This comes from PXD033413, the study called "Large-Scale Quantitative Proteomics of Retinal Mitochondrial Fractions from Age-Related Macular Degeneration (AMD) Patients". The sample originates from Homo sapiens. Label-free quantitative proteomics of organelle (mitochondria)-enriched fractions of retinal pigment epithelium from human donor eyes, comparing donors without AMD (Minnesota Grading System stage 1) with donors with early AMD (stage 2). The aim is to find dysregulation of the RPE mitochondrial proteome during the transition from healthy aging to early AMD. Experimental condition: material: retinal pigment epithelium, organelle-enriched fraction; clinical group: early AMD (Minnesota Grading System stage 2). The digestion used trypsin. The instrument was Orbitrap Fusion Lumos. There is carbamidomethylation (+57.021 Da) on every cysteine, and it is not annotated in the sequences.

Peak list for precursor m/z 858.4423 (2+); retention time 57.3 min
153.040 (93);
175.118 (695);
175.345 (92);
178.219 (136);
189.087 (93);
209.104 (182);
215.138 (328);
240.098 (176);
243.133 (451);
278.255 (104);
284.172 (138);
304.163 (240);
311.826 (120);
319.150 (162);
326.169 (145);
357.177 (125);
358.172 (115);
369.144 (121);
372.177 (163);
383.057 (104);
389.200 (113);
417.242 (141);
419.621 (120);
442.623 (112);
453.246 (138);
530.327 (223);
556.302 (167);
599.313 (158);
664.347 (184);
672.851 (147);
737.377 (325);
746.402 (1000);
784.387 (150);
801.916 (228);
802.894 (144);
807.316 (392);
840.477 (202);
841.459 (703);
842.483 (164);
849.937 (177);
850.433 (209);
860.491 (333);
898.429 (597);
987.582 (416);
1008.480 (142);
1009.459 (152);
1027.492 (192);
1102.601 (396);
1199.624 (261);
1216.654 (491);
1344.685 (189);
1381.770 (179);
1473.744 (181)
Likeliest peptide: IEEQNDKISELIER
Estimated probability: 99%
PTMs: none
Calculated mass: 1714.8737 Da
Precursor mass error: -2.2 ppm
Backbone bonds with an ion: 11 of 13
Order taken from the database: K7-I8, S9-E10
Ions assigned:
175.118 y(1)
215.138 a(2)
243.133 b(2)
304.163 y(2)
358.172 int(NDK)
372.177 b(3)
417.242 y(3)
530.327 y(4)
664.347 y(11)-NH3++
672.851 y(11)++
737.377 y(12)++
746.402 y(6)
801.916 y(13)++
849.937 precursor-NH3++
850.433 precursor-NH3++ isotope
987.582 y(8)
1102.601 y(9)
1199.624 y(10)-NH3
1216.654 y(10)
1473.744 y(12)